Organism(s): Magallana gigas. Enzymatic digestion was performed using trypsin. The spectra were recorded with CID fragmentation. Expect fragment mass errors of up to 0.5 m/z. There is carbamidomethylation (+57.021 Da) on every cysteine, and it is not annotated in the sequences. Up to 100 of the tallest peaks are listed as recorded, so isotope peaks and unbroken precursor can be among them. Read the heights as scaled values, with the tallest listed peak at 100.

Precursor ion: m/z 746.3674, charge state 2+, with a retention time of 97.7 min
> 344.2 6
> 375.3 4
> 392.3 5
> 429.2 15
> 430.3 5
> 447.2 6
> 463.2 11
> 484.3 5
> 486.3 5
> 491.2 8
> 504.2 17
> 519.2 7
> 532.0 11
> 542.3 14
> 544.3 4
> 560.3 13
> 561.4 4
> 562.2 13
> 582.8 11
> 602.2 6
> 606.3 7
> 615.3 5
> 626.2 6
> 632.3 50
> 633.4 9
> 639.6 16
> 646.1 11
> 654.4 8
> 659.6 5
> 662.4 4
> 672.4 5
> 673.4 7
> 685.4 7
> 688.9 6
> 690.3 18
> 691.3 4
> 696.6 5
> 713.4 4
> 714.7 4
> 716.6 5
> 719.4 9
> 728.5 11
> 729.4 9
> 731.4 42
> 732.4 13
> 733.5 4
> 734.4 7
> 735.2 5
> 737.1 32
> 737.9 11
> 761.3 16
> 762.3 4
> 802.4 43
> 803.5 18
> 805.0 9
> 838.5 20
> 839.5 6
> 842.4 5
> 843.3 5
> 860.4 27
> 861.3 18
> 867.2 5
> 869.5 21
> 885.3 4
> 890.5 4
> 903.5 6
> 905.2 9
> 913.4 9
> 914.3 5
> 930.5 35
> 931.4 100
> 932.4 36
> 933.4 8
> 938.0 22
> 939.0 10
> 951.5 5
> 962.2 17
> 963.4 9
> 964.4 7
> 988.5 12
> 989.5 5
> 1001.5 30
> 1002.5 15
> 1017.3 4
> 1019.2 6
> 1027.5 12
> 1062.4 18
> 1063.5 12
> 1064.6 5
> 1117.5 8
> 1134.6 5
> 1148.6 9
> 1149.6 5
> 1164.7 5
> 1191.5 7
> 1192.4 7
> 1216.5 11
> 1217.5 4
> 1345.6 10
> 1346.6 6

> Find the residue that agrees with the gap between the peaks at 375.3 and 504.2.
A residue mass of 129.0, that of glutamate (E), matches the observed gap of 128.9.

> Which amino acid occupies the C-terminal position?
Lysine [K].

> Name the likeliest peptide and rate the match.
VDEFAQAVQEVEK
Match confidence: 99%

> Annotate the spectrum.
344.2: b3, 375.3: y3, 463.2: a4, 486.3: y4-H2O, 491.2: b4, 504.2: y4, 544.3: b5-H2O, 562.2: b5, 615.3: y5-NH3, 632.3: y5, 633.4: y5 isotope, 672.4: b6-H2O, 690.3: b6, 691.3: b6 isotope, 713.4: y6-H2O, 731.4: y6, 732.4: y6 isotope, 737.1: precursor-H2O++, 761.3: b7, 762.3: b7 isotope, 802.4: y7, 803.5: y7 isotope, 842.4: b8-H2O, 860.4: b8, 861.3: b8 isotope, 913.4: y8-NH3, 914.3: y8-NH3 isotope, 930.5: y8, 988.5: b9, 989.5: b9 isotope, 1001.5: y9, 1002.5: y9 isotope, 1117.5: b10, 1148.6: y10, 1149.6: y10 isotope, 1216.5: b11, 1217.5: b11 isotope, 1345.6: b12, 1346.6: b12 isotope